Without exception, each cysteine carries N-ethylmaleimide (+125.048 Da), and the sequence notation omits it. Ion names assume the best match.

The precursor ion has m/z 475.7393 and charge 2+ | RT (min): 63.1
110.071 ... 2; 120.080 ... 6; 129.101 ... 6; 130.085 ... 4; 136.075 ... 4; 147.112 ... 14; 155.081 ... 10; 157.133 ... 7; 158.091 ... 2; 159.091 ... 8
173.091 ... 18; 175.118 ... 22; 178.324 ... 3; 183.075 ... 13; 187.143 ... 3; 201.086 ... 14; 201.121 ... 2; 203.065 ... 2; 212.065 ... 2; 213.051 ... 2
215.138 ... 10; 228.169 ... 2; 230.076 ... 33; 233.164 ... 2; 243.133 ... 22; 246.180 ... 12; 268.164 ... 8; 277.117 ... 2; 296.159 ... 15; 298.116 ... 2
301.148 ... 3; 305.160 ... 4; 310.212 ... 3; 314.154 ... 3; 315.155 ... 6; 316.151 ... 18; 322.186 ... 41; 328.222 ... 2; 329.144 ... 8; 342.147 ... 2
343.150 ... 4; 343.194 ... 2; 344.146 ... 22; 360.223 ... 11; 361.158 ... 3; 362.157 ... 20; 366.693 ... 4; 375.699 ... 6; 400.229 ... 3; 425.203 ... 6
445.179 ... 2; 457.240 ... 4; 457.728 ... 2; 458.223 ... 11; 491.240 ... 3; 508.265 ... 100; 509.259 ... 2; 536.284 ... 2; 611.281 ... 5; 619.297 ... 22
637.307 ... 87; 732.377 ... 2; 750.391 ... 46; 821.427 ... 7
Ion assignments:
y1 +R	175.12
y2 +F	322.19
y3 +W	508.27
y4 +E	637.31
y5 +L	750.39
y5++	375.70
y6 +A	821.43
b2 +EA	201.09
y1-NH3	158.09
y2-NH3	305.16
y3-NH3	491.24
y4-H2O	619.30
y5-H2O	732.38
y5-H2O++	366.69
b2-H2O	183.08
b3-H2O	296.16
b4-H2O	425.20
b5-H2O	611.28
a2	173.09
int LE-CO	215.14
int LE	243.13
imm(F)	120.08
imm(W)	159.09
Assignment: EALEWFR
Certainty: 99%
Alternatives: n/a
Mods: none
Calculated monoisotopic mass: 949.4658 Da
Precursor error: -1.8 ppm
Bond coverage: 6 of 6
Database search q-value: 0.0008
Neutral mass: 949.464 Da

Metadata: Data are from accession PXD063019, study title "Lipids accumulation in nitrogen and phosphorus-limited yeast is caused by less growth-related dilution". The study covers Yarrowia lipolytica and Rhodotorula toruloides. Conditions of this sample: strain: IFO0880; material: cells; method: label-free data-dependent acquisition, Orbitrap Fusion Lumos. Proteolysis was carried out with trypsin. Fragmentation type: HCD.